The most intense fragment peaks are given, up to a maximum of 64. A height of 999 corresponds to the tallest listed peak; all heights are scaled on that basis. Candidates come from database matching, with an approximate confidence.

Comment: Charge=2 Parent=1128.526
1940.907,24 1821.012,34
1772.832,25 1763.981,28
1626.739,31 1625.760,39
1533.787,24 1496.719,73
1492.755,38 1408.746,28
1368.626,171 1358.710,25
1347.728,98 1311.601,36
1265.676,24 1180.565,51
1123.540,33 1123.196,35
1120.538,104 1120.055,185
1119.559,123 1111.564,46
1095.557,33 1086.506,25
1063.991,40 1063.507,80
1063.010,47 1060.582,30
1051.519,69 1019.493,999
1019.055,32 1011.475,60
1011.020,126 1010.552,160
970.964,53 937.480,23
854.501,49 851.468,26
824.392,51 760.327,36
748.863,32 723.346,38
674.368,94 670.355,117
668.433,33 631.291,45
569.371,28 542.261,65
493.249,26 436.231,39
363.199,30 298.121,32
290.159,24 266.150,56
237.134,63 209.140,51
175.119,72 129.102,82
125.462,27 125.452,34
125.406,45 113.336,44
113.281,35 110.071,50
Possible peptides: {"MSPPAFEKGMENLTSC(pam)VTSR": "medium, 70%"}
Measured neutral mass: 2255.037 Da
Interpreted peaks:
1019.493  y18++
1368.626  y12
670.355  internal PPAFEK
1063.507  y19++ 13C
1496.719  y13
175.119  y1
1051.519  y9
542.261  internal PPAFE
266.150  internal PPA
970.964  y17++
1180.565  y10
824.392  y7
1063.010  y19++
631.291  b6
1625.760  y14
723.346  y6
760.327  b7
1311.601  y11
748.863  y13++
298.121  b3-H2O
363.199  y3
1772.832  y15
1940.907  y17
937.480  y8

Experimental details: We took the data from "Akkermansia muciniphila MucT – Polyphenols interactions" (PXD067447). Species of origin: Akkermansia muciniphila ATCC BAA-835. Recorded for this sample: strain: MucT (ATCC BAA-835); material: cells; medium: basal medium; treatment: vehicle control; time: 21 h. For digestion, trypsin was used. Acquisition: HCD on Orbitrap Exploris 480.